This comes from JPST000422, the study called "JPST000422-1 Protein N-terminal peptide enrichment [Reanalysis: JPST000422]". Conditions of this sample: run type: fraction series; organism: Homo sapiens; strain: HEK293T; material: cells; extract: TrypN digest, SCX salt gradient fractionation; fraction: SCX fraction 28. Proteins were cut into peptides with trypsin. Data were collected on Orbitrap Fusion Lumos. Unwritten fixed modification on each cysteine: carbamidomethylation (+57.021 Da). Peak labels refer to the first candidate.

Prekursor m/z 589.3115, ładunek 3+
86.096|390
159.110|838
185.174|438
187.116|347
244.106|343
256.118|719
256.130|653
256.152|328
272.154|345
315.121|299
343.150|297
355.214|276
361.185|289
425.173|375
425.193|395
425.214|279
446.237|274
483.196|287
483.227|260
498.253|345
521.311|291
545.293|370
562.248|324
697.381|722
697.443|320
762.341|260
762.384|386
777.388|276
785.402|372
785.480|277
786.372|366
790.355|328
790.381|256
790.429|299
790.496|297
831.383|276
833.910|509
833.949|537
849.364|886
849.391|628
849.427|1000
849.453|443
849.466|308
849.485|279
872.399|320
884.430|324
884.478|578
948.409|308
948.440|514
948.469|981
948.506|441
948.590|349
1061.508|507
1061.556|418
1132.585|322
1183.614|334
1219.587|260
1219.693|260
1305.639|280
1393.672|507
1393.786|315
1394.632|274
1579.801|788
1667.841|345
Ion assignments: y3+ +M[+15.9949]MK at 425.193 | y4+ +H at 562.248 | y6+ +SL at 762.384 | y7+ +S at 849.391 | y8+ +V at 948.469 | y9+ +L at 1061.556 | y10+ +A at 1132.585 | y11+ +S at 1219.587 | y13+ +SS at 1393.672 | y14+++ +V at 498.253 | y15+ +S at 1579.801 | y15++ at 790.381 | y16++ +S at 833.910 | y3-CH4SO+ at 361.185 | y7-CH4SO+ at 785.402 | y7-H2O+ at 831.383 | y8-CH4SO+ at 884.478 | b3-H2O+ at 256.130 | a2+ at 159.110 | internal SSLH at 425.214 | imm L/I at 86.096
Putative peptide: VSSVSSSALVSSLHM[+15.9949]MK
Confidence: toss-up, 50%
Could also be: VSSVSSSALVSSLHMM[+15.9949]K - toss-up, 50%